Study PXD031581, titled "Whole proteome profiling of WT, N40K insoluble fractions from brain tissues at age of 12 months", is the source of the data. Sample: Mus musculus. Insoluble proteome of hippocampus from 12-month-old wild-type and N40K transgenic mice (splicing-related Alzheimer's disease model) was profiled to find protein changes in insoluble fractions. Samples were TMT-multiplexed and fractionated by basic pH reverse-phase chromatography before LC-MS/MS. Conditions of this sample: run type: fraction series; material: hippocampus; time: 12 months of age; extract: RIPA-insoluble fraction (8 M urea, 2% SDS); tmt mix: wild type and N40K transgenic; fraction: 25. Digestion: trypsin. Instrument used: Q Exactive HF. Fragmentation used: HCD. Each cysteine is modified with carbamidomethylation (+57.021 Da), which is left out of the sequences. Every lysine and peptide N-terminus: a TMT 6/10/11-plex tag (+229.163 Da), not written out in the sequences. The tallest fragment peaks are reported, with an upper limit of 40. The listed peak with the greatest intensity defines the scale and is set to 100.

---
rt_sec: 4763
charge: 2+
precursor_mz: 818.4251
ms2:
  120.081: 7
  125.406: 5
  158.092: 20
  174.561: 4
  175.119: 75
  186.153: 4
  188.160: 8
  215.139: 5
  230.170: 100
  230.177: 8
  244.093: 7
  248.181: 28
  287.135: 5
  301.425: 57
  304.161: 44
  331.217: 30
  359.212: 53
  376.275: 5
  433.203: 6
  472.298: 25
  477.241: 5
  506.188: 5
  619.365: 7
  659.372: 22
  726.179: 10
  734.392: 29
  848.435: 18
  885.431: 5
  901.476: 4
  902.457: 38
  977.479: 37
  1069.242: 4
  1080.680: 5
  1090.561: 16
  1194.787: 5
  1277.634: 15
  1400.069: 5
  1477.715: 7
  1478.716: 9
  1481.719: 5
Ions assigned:
230.170	cleaved tag
175.119	y(1)
359.212	b(1)
304.161	y(2)
902.457	y(7)
977.479	b(6)
331.217	a(1)
734.392	b(4)
472.298	b(2)
659.372	y(5)
158.092	y(1)-NH3
848.435	b(5)
1090.561	b(7)
1277.634	y(10)
619.365	b(3)
244.093	internal NE
120.081	imm(F)
433.203	y(3)
287.135	y(2)-NH3
506.188	internal FDNE
885.431	y(7)-NH3
Best match: EIFDNELLEER (99%)
Molecular formula: C69[13C]4H115N16[15N]O25; Theoretical neutral mass: 1634.8355 Da; Error: +0.1 ppm; Intensity explained: 76%; Bond coverage: 10 of 10; Protein: PWWP domain-containing DNA repair factor 3A (Pwwp3a, Q6DID5); Location: 667-677; Residues whose order the peaks leave open: none